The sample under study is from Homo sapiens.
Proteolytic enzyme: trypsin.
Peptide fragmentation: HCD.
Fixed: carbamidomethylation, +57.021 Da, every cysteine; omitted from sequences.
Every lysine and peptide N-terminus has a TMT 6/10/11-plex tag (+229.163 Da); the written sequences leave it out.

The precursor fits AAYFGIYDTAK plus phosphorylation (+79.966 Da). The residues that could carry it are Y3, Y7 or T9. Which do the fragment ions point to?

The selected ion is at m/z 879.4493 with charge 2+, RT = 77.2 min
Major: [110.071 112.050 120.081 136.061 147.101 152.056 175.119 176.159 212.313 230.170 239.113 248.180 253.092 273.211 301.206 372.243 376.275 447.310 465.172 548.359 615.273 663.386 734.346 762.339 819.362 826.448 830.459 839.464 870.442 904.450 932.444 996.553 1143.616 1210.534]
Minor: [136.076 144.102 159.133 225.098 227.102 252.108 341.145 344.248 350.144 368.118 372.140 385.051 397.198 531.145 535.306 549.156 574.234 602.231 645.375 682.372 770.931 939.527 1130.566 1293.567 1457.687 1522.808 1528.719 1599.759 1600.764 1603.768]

b3 at 615.273, b5 at 819.362 and y5 at 826.448 can be matched with the modification on Y3, but not with it on Y7. Take y3 at 548.359, b3 at 615.273 and y5 at 826.448: this evidence fits Y3 and not T9. The modification is on Y3: AAY[+79.9663]FGIYDTAK.

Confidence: 99%
Matched peaks:
376.275	y1
447.310	y2
548.359	y3
663.386	y4
826.448	y5
939.527	y6
996.553	y7
1143.616	y8
1457.687	y10
301.206	b1
372.243	b2
615.273	b3
762.339	b4
819.362	b5
932.444	b6
1210.534	b8
645.375	y4-H2O
1293.567	b9-H2O
273.211	a1
344.248	a2
734.346	a4
904.450	a6
830.459	precursor-H3PO4++
870.442	precursor-H2O++
120.081	immonium F
136.076	immonium Y
230.170	intact tag